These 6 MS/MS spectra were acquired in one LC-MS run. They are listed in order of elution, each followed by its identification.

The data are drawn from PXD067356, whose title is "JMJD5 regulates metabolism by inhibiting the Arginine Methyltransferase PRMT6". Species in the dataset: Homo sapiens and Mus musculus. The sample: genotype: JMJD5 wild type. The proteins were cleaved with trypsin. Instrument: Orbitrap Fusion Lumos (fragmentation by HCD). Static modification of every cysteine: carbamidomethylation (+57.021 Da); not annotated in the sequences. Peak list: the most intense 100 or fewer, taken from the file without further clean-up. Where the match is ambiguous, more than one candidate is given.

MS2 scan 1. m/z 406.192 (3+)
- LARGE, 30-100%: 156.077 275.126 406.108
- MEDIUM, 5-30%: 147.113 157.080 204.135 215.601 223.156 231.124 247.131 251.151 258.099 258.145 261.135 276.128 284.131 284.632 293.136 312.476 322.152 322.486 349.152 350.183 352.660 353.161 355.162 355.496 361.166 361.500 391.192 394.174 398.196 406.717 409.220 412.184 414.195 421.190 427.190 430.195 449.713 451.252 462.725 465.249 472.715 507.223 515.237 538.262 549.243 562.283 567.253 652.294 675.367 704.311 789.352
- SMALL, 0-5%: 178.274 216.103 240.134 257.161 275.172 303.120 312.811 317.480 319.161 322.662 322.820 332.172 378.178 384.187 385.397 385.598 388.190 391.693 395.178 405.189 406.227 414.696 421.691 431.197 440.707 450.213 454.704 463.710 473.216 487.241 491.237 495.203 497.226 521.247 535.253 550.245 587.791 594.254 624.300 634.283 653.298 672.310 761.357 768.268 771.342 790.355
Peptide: VKHEESGMDGK [0.90]
Mods: none
Formula: C49H81N15O19S
Source protein: Coiled-coil domain-containing protein 138 (CCDC138, Q96M89)
Precursor neutral mass: 1215.554 Da
Marked peaks: 147.113 (y1), 204.135 (y2), 319.161 (y3), 384.187 (b7 2+), 440.707 (b8-H2O 2+), 449.713 (b8 2+), 450.213 (b8 2+ iso1), 495.203 (y9 2+), 507.223 (y5), 594.254 (y6)
Likely co-fragmented peptide: HISAEQK/2 at m/z 406.72, with 251.151 (b2), 275.172 (y2), 409.220 (b4), 538.262 (b5), 562.283 (y5), 675.367 (y6)

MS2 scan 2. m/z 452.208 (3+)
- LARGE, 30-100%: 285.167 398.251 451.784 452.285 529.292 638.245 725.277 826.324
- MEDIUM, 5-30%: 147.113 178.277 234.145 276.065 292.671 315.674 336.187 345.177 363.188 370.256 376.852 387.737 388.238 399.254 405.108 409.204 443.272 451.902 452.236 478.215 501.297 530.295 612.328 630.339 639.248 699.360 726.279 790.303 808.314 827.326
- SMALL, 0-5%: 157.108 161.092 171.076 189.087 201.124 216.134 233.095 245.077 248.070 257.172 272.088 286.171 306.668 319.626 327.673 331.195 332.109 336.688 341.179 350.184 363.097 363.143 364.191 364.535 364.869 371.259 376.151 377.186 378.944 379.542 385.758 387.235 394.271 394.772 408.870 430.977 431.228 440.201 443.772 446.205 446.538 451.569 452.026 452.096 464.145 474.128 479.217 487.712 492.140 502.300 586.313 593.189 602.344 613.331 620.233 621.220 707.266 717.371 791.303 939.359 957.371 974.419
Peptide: RQLMTSCDESK [0.99]
Mods: only the fixed ones
Formula: C52H91N17O21S2
Source protein: DNA annealing helicase and endonuclease ZRANB3 (ZRANB3, Q5FWF4)
Precursor neutral mass: 1353.602 Da
Marked peaks: 147.113 (y1), 161.092 (internal TS-CO), 171.076 (internal TS-H2O), 189.087 (internal TS), 216.134 (y2-H2O), 233.095 (internal MT), 234.145 (y2), 245.077 (internal DE), 248.070 (internal SC), 257.172 (a2), 276.065 (internal CD), 285.167 (b2), 286.171 (b2 iso1), 306.668 (b5-H2O 2+), 315.674 (b5 2+), 319.626 (y5 2+), 332.109 (internal DES), 345.177 (y3-H2O), 350.184 (b6-H2O 2+), 363.097 (internal SCD), 363.143 (y6 2+), 363.188 (y3), 364.191 (y3 iso1), 370.256 (a3), 371.259 (a3 iso1), 398.251 (b3), 399.254 (b3 iso1), 405.108 (internal CDE), 446.205 (p-H2O 3+), 446.538 (p-H2O 3+ iso1), 464.145 (internal TSCD), 478.215 (y4), 479.217 (y4 iso1), 487.712 (b8-H2O 2+), 492.140 (internal SCDE), 501.297 (a4), 502.300 (a4 iso1), 529.292 (b4), 530.295 (b4 iso1), 602.344 (a5), 612.328 (b5-H2O), 613.331 (b5-H2O iso1), 620.233 (y5-H2O), 621.220 (y5-NH3), 630.339 (b5), 638.245 (y5), 639.248 (y5 iso1), 699.360 (b6-H2O), 707.266 (y6-H2O), 717.371 (b6), 725.277 (y6), 726.279 (y6 iso1), 808.314 (y7-H2O), 826.324 (y7), 827.326 (y7 iso1), 939.359 (y8-H2O), 957.371 (y8), 974.419 (b8-H2O)

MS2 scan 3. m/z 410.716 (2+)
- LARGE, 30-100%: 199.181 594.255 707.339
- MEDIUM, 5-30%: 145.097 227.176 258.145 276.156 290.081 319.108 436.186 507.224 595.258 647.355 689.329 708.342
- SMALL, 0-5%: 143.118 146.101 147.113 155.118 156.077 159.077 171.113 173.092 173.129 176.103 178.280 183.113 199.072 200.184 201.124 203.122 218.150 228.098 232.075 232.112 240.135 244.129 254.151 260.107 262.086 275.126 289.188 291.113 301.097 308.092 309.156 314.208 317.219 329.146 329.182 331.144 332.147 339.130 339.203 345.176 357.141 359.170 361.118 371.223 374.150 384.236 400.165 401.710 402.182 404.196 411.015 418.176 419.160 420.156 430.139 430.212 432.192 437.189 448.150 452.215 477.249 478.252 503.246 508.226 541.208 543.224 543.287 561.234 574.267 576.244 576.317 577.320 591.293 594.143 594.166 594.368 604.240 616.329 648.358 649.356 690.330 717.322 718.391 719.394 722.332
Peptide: ILSACEK [0.99]
Mods: only the fixed ones
Formula: C34H61N9O12S
Precursor neutral mass: 819.417 Da
Marked peaks: 147.113 (y1), 159.077 (internal SA), 173.129 (internal LS-CO), 183.113 (internal LS-H2O), 199.181 (a2), 200.184 (a2 iso1), 201.124 (internal LS), 227.176 (b2), 232.075 (internal AC), 258.145 (y2-H2O), 262.086 (internal CE-CO), 276.156 (y2), 290.081 (internal CE), 301.097 (internal SAC-H2O), 314.208 (b3), 319.108 (internal SAC), 361.118 (internal ACE), 401.710 (p-H2O 2+), 418.176 (y3-H2O), 419.160 (y3-NH3), 432.192 (internal LSAC), 436.186 (y3), 437.189 (y3 iso1), 448.150 (internal SACE), 507.224 (y4), 508.226 (y4 iso1), 576.244 (y5-H2O), 594.255 (y5), 595.258 (y5 iso1), 689.329 (y6-H2O), 690.330 (y6-H2O iso1), 707.339 (y6), 708.342 (y6 iso1)

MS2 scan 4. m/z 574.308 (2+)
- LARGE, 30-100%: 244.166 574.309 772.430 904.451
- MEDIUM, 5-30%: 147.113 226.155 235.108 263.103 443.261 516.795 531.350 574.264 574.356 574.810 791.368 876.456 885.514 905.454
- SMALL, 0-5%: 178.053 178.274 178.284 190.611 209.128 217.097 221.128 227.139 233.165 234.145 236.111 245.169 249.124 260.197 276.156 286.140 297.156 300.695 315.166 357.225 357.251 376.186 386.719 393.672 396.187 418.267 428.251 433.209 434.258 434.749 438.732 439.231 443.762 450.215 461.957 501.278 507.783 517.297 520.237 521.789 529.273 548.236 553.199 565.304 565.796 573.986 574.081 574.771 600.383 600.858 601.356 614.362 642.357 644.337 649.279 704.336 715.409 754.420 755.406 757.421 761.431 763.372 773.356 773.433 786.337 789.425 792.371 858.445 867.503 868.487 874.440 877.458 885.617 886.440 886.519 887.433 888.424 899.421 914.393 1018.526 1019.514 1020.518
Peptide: DFIGDRSIPK [0.99]
Mods: none
Formula: C51H82N14O16
Source protein: AF4/FMR2 family member 4 (AFF4, Q9UHB7)
Precursor neutral mass: 1146.601 Da
Marked peaks: 147.113 (y1), 226.155 (y2-H2O), 227.139 (y2-NH3), 235.108 (a2), 236.111 (a2 iso1), 244.166 (y2), 245.169 (y2 iso1), 263.103 (b2), 286.140 (internal IGD), 300.695 (y5 2+), 357.225 (internal RSI), 357.251 (y3), 376.186 (b3), 386.719 (y7 2+), 396.187 (b7 2+), 433.209 (b4), 434.258 (y8-H2O 2+), 434.749 (y8-NH3 2+), 443.261 (y8 2+), 443.762 (y8 2+ iso1), 516.795 (y9 2+), 517.297 (y9 2+ iso1), 520.237 (a5), 548.236 (b5), 565.304 (p-H2O 2+), 565.796 (p-NH3 2+), 574.309 (p 2+), 574.810 (p 2+ iso1), 600.383 (y5), 704.336 (b6), 715.409 (y6), 754.420 (y7-H2O), 755.406 (y7-NH3), 763.372 (a7), 772.430 (y7), 773.356 (b7-H2O), 773.433 (y7 iso1), 791.368 (b7), 792.371 (b7 iso1), 867.503 (y8-H2O), 868.487 (y8-NH3), 876.456 (a8), 877.458 (a8 iso1), 885.514 (y8), 886.440 (b8-H2O), 886.519 (y8 iso1), 904.451 (b8), 905.454 (b8 iso1)

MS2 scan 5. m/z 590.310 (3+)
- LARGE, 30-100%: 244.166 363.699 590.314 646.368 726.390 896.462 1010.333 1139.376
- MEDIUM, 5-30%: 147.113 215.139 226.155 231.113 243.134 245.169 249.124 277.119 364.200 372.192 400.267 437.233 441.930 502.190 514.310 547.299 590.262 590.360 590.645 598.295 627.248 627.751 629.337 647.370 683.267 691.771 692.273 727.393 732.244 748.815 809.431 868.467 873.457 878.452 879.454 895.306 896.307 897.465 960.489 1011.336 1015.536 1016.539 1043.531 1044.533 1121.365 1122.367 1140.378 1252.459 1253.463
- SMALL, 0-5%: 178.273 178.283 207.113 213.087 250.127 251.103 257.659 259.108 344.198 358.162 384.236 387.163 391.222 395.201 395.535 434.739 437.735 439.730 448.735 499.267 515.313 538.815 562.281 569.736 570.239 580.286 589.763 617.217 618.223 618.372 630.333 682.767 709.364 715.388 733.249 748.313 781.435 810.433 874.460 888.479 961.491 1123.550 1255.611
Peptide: NRIYVYSFPDNPRK [0.95]
Mods: none
Formula: C81H121N23O22
Source protein: WD repeat domain phosphoinositide-interacting protein 4 (WDR45, Q9Y484)
Precursor neutral mass: 1767.908 Da
Marked peaks: 147.113 (y1), 213.087 (internal PD), 251.103 (internal YS), 257.659 (y4 2+), 363.699 (y6 2+), 364.200 (y6 2+ iso1), 384.236 (b3), 400.267 (y3), 437.233 (y7 2+), 437.735 (y7 2+ iso1), 439.730 (b7-H2O 2+), 448.735 (b7 2+), 514.310 (y4), 515.313 (y4 iso1), 547.299 (b4), 562.281 (y9 2+), 580.286 (internal PDNPR), 590.314 (p 3+), 590.645 (p 3+ iso1), 618.372 (a5), 629.337 (y5), 646.368 (b5), 647.370 (b5 iso1), 709.364 (y6-NH3), 726.390 (y6), 727.393 (y6 iso1), 781.435 (a6), 809.431 (b6), 810.433 (b6 iso1), 868.467 (a7), 873.457 (y7), 874.460 (y7 iso1), 878.452 (b7-H2O), 879.454 (b7-H2O iso1), 896.462 (b7), 897.465 (b7 iso1), 960.489 (y8), 961.491 (y8 iso1), 1015.536 (a8), 1016.539 (a8 iso1), 1043.531 (b8), 1044.533 (b8 iso1), 1123.550 (y9), 1255.611 (b10)

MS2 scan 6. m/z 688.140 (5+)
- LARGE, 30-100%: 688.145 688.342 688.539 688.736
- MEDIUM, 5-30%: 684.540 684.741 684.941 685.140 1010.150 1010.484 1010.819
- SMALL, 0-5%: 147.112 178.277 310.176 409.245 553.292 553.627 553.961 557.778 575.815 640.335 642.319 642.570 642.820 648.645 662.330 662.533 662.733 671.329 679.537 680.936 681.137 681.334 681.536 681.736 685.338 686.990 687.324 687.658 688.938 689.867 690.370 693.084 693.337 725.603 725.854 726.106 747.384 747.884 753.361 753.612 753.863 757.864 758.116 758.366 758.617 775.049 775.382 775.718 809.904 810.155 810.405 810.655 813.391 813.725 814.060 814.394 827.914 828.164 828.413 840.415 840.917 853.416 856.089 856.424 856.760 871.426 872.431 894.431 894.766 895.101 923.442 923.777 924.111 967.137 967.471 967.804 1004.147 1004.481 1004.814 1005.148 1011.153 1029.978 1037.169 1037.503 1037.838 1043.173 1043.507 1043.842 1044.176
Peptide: EALRQASDKDDRPFQGEDVENSRLAAEVYK [0.99]
Mods: none
Formula: C145H230N44O53
Source protein: Afadin (AFDN, P55196)
Precursor neutral mass: 3435.664 Da
Marked peaks: 147.112 (y1), 310.176 (y2), 409.245 (y3), 557.778 (b10 2+), 575.815 (y10 2+), 640.335 (y11 2+), 648.645 (b17 3+), 662.330 (y29 5+), 662.533 (y29 5+ iso1), 662.733 (y29 5+ iso2), 684.540 (p-H2O 5+), 684.741 (p-NH3 5+), 684.941 (p-NH3 5+ iso1), 685.140 (p-NH3 5+ iso2), 685.338 (p-NH3 5+ iso3), 688.145 (p 5+), 688.342 (p 5+ iso1), 688.539 (p 5+ iso2), 688.736 (p 5+ iso3), 689.867 (y12 2+), 690.370 (y12 2+ iso1), 693.337 (b12 2+), 747.384 (y13 2+), 747.884 (y13 2+ iso1), 775.049 (y20 3+), 775.382 (y20 3+ iso1), 775.718 (y20 3+ iso2), 813.391 (y21 3+), 813.725 (y21 3+ iso1), 814.060 (y21 3+ iso2), 814.394 (y21 3+ iso3), 840.415 (y15 2+), 840.917 (y15 2+ iso1), 853.416 (b8-H2O), 856.089 (y22 3+), 856.424 (y22 3+ iso1), 856.760 (y22 3+ iso2), 871.426 (b8), 872.431 (b8 iso1), 894.431 (y23 3+), 894.766 (y23 3+ iso1), 895.101 (y23 3+ iso2), 923.442 (y24 3+), 923.777 (y24 3+ iso1), 924.111 (y24 3+ iso2), 967.137 (b26 3+), 967.471 (b26 3+ iso1), 967.804 (b26 3+ iso2), 1010.150 (b27 3+), 1010.484 (b27 3+ iso1), 1010.819 (b27 3+ iso2), 1011.153 (b27 3+ iso3), 1029.978 (b18 2+), 1043.173 (b28 3+), 1043.507 (b28 3+ iso1), 1043.842 (b28 3+ iso2), 1044.176 (b28 3+ iso3)